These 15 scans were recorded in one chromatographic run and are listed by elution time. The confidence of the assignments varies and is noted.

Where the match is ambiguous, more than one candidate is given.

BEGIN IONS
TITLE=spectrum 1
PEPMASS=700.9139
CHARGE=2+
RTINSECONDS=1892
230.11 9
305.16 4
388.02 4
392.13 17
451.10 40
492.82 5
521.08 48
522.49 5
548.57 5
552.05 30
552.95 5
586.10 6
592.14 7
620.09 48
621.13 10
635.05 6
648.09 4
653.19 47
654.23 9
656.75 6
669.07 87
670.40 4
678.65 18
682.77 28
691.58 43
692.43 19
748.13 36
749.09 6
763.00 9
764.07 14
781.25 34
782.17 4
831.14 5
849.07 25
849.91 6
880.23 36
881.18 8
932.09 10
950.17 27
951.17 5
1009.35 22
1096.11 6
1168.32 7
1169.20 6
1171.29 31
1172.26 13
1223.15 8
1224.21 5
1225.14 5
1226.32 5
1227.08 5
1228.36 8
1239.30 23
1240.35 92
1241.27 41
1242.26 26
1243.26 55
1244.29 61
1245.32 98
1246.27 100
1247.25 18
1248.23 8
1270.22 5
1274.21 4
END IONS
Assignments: 451.10 y(1), 552.05 y(2), 653.19 y(3), 781.25 y(4), 880.23 y(5), 1009.35 y(6), 392.13 b(1), 521.08 b(2), 620.09 b(3), 748.13 b(4), 849.07 b(5), 950.17 b(6), 831.14 b(5)-H2O, 592.14 a(3), 691.58 parent-H2O^2, 552.95 y(2) iso1, 621.13 b(3) iso1, 654.23 y(3) iso1, 749.09 b(4) iso1, 782.17 y(4) iso1, 849.91 b(5) iso1, 881.18 y(5) iso1, 951.17 b(6) iso1
Sequences that fit: {"[+304.2071]-SEVQTTK[+304.2071]": 0.99}

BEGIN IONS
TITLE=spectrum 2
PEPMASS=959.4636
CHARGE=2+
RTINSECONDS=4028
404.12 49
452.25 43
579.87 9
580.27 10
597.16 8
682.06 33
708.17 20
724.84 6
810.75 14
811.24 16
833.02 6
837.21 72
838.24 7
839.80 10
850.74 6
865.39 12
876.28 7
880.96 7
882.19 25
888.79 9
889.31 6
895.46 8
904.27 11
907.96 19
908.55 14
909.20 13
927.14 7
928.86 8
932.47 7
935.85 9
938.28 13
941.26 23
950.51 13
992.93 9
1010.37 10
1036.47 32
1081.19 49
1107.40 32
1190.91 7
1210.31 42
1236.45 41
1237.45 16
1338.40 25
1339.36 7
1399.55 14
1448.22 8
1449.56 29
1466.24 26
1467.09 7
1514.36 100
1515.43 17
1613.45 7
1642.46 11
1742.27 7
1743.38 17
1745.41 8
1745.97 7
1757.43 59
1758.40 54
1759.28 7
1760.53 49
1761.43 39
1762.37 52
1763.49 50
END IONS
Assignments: 404.12 y(3), 682.06 y(5), 811.24 y(6), 882.19 y(7), 1010.37 y(8), 1081.19 y(9), 1210.31 y(10), 1338.40 y(11), 452.25 b(1), 580.27 b(2), 708.17 b(3), 837.21 b(4), 1036.47 b(6), 1107.40 b(7), 1236.45 b(8), 1399.55 b(9), 1514.36 b(10), 1642.46 b(11), 724.84 y(12)-H2O^2, 950.51 parent-H2O^2, 838.24 b(4) iso1, 1237.45 b(8) iso1, 1339.36 y(11) iso1, 1515.43 b(10) iso1
Sequences that fit: {"[+304.2071]-FQQEAQAEYDQTR": 0.99}

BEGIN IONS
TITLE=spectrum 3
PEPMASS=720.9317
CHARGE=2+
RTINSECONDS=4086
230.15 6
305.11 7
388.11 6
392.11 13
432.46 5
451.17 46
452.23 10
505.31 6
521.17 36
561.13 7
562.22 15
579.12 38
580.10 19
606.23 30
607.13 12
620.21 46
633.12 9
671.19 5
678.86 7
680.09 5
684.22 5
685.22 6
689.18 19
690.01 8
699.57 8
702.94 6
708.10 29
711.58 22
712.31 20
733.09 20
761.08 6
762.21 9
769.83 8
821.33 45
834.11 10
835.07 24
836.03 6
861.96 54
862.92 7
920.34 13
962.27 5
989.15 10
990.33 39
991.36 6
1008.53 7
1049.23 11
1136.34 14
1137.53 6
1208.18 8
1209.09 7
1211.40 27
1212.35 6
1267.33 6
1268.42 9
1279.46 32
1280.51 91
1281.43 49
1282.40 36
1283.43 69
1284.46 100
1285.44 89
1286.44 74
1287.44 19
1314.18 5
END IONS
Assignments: 451.17 y(1), 579.12 y(2), 708.10 y(3), 821.33 y(4), 920.34 y(5), 392.11 b(1), 521.17 b(2), 620.21 b(3), 990.33 b(6), 561.13 y(2)-H2O, 562.22 y(2)-NH3, 711.58 parent-H2O^2, 452.23 y(1) iso1, 580.10 y(2) iso1, 991.36 b(6) iso1
Sequences that fit: {"[+304.2071]-SEVLEQK[+304.2071]": 0.99}

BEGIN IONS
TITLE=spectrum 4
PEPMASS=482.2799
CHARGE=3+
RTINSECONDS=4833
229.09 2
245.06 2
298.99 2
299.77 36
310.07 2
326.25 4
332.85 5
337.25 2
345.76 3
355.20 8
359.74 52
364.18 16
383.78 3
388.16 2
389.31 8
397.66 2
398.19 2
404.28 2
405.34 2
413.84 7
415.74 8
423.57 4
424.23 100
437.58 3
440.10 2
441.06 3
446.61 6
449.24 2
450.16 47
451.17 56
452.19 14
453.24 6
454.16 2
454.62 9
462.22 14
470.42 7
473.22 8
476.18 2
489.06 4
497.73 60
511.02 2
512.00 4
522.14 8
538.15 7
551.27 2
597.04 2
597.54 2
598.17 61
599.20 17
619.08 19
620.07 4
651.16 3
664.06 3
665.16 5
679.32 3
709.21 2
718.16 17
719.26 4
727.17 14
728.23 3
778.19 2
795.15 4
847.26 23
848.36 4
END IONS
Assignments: 451.17 y(1), 383.78 y(4)^2, 404.28 b(1), 551.27 b(2), 679.32 b(3), 462.22 b(5)^2, 497.73 b(6)^2, 452.19 y(1) iso1
Sequences that fit: {"[+304.2071]-VFQDEAK[+304.2071]": 0.90, "[+304.2071]-EANVEFK[+304.2071]": 0.05}

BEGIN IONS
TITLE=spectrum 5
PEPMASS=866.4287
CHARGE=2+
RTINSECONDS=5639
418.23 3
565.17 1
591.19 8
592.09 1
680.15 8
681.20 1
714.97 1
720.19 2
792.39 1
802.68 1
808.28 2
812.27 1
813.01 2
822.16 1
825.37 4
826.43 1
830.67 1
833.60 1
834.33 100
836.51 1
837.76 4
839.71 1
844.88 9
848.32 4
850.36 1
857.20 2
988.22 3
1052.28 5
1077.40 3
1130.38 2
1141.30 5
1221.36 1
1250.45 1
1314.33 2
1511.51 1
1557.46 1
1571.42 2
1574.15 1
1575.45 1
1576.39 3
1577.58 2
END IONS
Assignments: 591.19 y(5), 1052.28 y(9), 1314.33 y(11), 418.23 b(1), 680.15 b(3), 808.28 b(4), 1141.30 b(7), 857.20 parent-H2O^2, 592.09 y(5) iso1, 681.20 b(3) iso1
Sequences that fit: {"[+304.2071]-LFDQM[+15.9949]ADSVTER": 0.90}

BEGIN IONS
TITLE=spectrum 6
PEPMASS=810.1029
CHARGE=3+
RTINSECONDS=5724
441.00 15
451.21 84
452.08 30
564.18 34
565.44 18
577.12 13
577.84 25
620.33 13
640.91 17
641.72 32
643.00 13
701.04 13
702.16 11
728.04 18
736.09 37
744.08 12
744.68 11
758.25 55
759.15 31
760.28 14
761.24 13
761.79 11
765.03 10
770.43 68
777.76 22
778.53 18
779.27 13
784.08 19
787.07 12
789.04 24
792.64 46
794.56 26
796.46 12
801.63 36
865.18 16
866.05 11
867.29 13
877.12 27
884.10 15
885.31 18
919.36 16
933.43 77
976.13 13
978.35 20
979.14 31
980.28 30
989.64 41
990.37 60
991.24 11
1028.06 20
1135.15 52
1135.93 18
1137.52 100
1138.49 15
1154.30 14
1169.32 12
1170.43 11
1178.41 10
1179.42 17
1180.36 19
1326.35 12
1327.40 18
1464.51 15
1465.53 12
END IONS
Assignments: 451.21 y(1), 564.18 y(2), 758.25 y(4), 990.37 b(7), 577.12 b(8)^2, 736.09 b(11)^2, 779.27 b(12)^2, 933.43 b(15)^2, 989.64 b(16)^2, 770.43 b(12)-H2O^2, 452.08 y(1) iso1, 759.15 y(4) iso1, 991.24 b(7) iso1
Sequences that fit: {"[+304.2071]-NVTEGANYSTESIGHIK[+304.2071]": 0.90}

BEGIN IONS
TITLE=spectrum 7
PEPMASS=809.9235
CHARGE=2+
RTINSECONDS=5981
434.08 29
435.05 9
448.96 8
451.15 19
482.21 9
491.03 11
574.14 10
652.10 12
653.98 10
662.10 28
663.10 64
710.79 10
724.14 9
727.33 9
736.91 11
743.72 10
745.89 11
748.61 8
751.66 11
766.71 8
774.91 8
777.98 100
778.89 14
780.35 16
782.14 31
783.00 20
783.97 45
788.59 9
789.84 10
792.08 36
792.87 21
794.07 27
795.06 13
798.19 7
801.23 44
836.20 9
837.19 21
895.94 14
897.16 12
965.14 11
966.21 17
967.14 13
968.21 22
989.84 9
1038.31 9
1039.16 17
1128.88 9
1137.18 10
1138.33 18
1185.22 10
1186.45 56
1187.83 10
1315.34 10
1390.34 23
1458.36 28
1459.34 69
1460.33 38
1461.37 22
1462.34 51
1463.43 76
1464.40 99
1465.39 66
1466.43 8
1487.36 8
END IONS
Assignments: 482.21 y(4), 652.10 y(6), 434.08 b(1), 801.23 parent-H2O^2, 435.05 b(1) iso1
Sequences that fit: {"[+304.2071]-EGYELAAVSGYR": 0.90}

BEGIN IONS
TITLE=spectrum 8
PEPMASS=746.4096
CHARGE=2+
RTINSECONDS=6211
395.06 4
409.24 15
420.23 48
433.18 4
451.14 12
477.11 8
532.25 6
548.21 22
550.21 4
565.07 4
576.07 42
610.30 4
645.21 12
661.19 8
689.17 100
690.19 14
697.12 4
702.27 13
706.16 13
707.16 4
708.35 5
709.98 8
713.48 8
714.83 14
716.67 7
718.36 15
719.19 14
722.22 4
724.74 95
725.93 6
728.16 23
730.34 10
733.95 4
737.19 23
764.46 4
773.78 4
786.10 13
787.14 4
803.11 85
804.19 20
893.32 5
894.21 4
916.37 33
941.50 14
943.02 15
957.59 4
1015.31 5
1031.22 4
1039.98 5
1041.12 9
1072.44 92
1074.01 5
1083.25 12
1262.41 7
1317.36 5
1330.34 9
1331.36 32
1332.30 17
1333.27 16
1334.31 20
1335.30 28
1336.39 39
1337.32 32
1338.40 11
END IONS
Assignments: 409.24 y(3), 706.16 y(6), 803.11 y(7), 916.37 y(8), 1015.31 y(9), 1072.44 y(10), 420.23 b(1), 477.11 b(2), 576.07 b(3), 689.17 b(4), 1083.25 b(8), 548.21 a(3), 661.19 a(4), 786.10 b(5) or y(7)-NH3, 737.19 parent-H2O^2, 690.19 b(4) iso1, 707.16 y(6) iso1, 804.19 y(7) iso1
Sequences that fit: {"[+304.2071]-DGVLPPAEFSR": 0.99}

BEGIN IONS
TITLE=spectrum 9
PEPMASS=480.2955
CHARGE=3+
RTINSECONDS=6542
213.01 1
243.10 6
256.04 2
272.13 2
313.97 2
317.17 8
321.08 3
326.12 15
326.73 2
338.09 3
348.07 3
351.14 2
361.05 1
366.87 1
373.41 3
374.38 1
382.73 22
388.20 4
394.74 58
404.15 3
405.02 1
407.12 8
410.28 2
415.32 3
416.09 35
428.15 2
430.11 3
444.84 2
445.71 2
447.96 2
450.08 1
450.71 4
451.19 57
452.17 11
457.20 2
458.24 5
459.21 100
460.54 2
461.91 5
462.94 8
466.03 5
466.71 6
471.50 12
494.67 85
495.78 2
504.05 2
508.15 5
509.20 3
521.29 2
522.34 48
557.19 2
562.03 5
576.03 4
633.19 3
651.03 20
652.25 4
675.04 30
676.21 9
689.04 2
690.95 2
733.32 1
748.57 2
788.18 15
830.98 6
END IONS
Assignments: 451.19 y(1), 651.03 y(3), 326.12 y(3)^2, 382.73 y(4)^2, 675.04 b(3), 788.18 b(4), 394.74 b(4)^2, 430.11 b(5)^2, 494.67 b(6)^2, 562.03 y(2)-H2O, 633.19 y(3)-H2O, 452.17 y(1) iso1, 676.21 b(3) iso1
Sequences that fit: {"[+304.2071]-IQEIAEK[+304.2071]": 0.55, "other": 0.45}

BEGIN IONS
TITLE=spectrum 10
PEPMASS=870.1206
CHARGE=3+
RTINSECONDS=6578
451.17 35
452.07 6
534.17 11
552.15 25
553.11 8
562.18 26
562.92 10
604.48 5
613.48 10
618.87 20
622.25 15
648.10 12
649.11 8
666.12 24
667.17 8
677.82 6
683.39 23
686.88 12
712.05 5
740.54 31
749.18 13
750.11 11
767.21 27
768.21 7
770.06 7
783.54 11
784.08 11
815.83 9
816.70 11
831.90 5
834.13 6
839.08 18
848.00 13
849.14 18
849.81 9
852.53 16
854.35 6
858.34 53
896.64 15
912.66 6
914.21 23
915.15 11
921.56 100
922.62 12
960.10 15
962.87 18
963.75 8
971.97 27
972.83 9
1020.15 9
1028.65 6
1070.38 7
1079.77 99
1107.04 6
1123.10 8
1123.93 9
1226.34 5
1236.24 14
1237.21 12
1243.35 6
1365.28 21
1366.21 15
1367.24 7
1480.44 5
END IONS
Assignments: 451.17 y(1), 552.15 y(2), 666.12 y(3), 767.21 y(4), 914.21 y(5), 1243.35 y(9), 622.25 y(9)^2, 686.88 y(10)^2, 1123.93 y(17)^2, 960.10 b(6), 562.18 b(7)^2, 1236.24 b(8), 1365.28 b(9), 683.39 b(9)^2, 740.54 b(11)^2, 783.54 b(12)^2, 848.00 b(13)^2, 921.56 b(14)^2, 971.97 b(15)^2, 1028.65 b(16)^2, 1079.77 b(17)^2, 534.17 y(2)-H2O, 648.10 y(3)-H2O, 749.18 y(4)-H2O, 1226.34 y(9)-NH3, 815.83 y(12)-H2O^2, 962.87 b(15)-H2O^2, 1070.38 b(17)-H2O^2, 452.07 y(1) iso1, 553.11 y(2) iso1, 667.17 y(3) iso1, 768.21 y(4) iso1, 915.15 y(5) iso1, 1237.21 b(8) iso1, 1366.21 b(9) iso1
Sequences that fit: {"[+304.2071]-GQDQVQYLEGGSQFTNTK[+304.2071]": 0.99}

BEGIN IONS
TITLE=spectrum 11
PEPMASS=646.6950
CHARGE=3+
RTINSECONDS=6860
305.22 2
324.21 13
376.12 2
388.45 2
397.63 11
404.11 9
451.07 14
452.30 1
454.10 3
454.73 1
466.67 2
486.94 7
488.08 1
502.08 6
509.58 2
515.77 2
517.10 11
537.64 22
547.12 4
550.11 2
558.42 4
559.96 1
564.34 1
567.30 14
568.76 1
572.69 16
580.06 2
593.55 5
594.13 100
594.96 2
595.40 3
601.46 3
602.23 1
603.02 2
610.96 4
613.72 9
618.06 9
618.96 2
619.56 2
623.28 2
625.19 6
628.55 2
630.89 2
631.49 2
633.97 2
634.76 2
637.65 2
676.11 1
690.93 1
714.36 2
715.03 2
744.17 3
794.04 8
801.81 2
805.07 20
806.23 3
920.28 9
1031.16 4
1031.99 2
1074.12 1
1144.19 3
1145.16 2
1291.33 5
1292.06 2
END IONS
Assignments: 451.07 y(1), 324.21 y(3)^2, 794.04 y(4), 397.63 y(4)^2, 454.10 y(5)^2, 567.30 y(7)^2, 631.49 y(8)^2, 805.07 b(4), 1031.16 b(6), 1144.19 b(7), 572.69 b(7)^2, 1291.33 b(8), 806.23 b(4) iso1, 1031.99 b(6) iso1, 1145.16 b(7) iso1
Sequences that fit: {"[+304.2071]-EEIEPEIM[+15.9949]PVK[+304.2071]": 0.98}

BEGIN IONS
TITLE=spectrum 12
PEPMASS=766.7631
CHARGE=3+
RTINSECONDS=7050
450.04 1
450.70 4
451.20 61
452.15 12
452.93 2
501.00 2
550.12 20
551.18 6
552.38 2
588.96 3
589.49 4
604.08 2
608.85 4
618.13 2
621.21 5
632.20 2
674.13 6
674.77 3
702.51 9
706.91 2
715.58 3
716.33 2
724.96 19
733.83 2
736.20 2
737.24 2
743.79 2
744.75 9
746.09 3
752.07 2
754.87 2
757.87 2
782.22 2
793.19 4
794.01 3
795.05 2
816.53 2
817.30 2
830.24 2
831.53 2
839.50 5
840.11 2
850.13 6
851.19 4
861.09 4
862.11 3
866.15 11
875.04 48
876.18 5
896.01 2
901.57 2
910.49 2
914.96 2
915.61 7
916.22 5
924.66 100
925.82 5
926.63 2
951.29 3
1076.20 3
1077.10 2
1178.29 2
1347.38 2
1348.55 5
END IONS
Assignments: 451.20 y(1), 550.12 y(2), 621.21 y(3), 736.20 y(4), 793.19 y(5), 850.13 y(6), 951.29 y(7), 604.08 b(3), 1347.38 b(11), 674.13 b(11)^2, 724.96 b(12)^2, 875.04 b(16)^2, 924.66 b(17)^2, 744.75 b(13)-H2O^2 or b(13)-NH3^2, 866.15 b(16)-H2O^2 or b(16)-NH3^2, 452.15 y(1) iso1, 551.18 y(2) iso1, 794.01 y(5) iso1
Sequences that fit: {"[+304.2071]-GLEGVTSQTGLTGGDAVK[+304.2071]": 0.99}

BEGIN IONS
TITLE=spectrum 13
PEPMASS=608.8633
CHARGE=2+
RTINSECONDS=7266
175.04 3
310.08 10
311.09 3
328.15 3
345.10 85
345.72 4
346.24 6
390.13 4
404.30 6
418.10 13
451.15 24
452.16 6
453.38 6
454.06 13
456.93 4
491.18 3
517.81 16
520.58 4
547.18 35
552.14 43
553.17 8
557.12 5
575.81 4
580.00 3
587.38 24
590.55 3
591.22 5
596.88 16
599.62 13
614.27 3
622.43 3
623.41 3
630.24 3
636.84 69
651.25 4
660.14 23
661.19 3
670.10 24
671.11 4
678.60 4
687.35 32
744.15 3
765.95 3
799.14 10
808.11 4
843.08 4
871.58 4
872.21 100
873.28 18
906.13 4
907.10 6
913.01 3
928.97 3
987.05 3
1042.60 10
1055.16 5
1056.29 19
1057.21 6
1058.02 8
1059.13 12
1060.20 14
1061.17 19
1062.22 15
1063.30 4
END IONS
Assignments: 175.04 y(1), 345.10 y(3), 557.12 y(5), 670.10 y(6), 799.14 y(7), 418.10 b(1), 547.18 b(2), 660.14 b(3), 872.21 b(5), 1042.60 b(7), 390.13 a(1), 599.62 parent-H2O^2, 661.19 b(3) iso1, 671.11 y(6) iso1, 873.28 b(5) iso1
Sequences that fit: {"[+304.2071]-LELPDGIR": 0.95}

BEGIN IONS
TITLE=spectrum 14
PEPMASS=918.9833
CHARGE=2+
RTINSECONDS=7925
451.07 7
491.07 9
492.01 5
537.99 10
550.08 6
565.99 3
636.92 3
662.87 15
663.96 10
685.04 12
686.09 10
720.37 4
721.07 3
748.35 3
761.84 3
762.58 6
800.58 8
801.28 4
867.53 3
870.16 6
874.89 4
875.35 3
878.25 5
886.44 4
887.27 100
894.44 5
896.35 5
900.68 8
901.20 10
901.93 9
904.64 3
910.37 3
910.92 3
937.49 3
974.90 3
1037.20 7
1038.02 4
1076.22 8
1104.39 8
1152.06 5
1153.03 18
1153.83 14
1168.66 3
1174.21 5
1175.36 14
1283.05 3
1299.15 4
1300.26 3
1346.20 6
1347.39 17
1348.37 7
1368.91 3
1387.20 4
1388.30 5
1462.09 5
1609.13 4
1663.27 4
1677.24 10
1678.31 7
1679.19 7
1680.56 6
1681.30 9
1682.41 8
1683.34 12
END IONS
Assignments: 451.07 y(1), 685.04 y(3), 491.07 b(2), 662.87 b(4), 1037.20 b(7), 537.99 y(2) or y(6)^2, 1038.02 b(7) iso1
Sequences that fit: {"[+304.2071]-ADGDVFQDFSK[+304.2071]": 0.99}

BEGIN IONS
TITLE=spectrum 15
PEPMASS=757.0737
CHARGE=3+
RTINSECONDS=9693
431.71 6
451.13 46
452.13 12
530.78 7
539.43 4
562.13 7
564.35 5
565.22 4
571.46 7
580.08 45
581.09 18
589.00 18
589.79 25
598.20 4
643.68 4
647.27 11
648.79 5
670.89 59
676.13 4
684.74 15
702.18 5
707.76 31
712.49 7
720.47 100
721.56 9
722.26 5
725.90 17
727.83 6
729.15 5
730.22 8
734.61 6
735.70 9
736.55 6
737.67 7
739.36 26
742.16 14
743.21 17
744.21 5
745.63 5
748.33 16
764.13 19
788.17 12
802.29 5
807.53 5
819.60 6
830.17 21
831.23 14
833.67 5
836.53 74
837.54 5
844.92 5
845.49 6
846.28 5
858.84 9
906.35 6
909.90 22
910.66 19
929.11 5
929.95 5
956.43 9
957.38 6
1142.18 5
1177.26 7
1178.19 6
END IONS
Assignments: 451.13 y(1), 580.08 y(2), 743.21 y(3), 830.17 y(4), 589.00 b(8)^2, 670.89 b(9)^2, 720.47 b(10)^2, 764.13 b(11)^2, 909.90 b(13)^2, 562.13 y(2)-H2O, 836.53 b(12)-H2O^2, 452.13 y(1) iso1, 581.09 y(2) iso1, 744.21 y(3) iso1, 831.23 y(4) iso1
Sequences that fit: {"[+304.2071]-DSELLTDVYVSYEK[+304.2071]": 0.90}

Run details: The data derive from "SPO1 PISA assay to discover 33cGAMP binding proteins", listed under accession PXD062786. Sample source (organism): Bacillus phage SPO1. Sample conditions: material: phage-infected cell lysate; extract: soluble protein after heat treatment (PISA); multiplexed conditions: buffer control, 3′3′-cGAMP 200 µM, 3′3′-cGG 200 µM; heat gradient 48–58 °C. Enzyme: trypsin. For these measurements the instrument was Orbitrap Eclipse and fragmentation was done by CID. The fragment scans are low resolution (about ±0.5 m/z).